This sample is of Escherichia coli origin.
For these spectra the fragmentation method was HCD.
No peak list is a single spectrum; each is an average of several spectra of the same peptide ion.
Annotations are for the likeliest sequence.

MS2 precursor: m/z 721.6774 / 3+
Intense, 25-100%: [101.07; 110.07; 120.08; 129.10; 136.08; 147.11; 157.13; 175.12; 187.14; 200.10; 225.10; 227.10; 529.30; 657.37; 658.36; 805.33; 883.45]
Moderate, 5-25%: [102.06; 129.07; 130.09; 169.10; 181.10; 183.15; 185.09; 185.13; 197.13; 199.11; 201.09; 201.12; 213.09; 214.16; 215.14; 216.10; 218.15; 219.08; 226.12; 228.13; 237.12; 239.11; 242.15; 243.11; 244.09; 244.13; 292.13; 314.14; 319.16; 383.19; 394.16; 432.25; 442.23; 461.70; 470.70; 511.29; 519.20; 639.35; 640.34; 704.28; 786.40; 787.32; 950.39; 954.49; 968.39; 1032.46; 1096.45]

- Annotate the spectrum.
  * 136.08 = imm(Y)
* 529.30 = y5
* 883.45 = y8
* 101.07 = imm(Q)
* 110.07 = imm(H)
* 129.10 = y1-H2O
* 805.33 = b7
* 147.11 = y1
* 157.13 = internal-IA-CO
* 227.10 = internal-PE
* 319.16 = y3
* 704.28 = b6
* 1096.45 = b9
* 442.23 = y8++
* 954.49 = y9
* 968.39 = b8
* 787.32 = b7-H2O
* 214.16 = internal-QI-CO
* 383.19 = internal-PLGD
* 130.09 = y1-NH3
* 242.15 = internal-QI
* 199.11 = internal-PE-CO
* 185.13 = internal-IA
* 639.35 = y6-H2O
* 1032.46 = b9-CH4SO
* 244.13 = y2-H2O
* 432.25 = y4
* 950.39 = b8-H2O
* 519.20 = b4
* 292.13 = internal-YQ
* 786.40 = y7
* 102.06 = imm(E)
* 511.29 = y5-H2O
* 169.10 = internal-AP
* 219.08 = b2
* 226.12 = internal-QP
* 394.16 = b7-H2O++

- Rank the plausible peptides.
  AM[Oxidation]YHGQTYQIAPEQPLGDK (99%)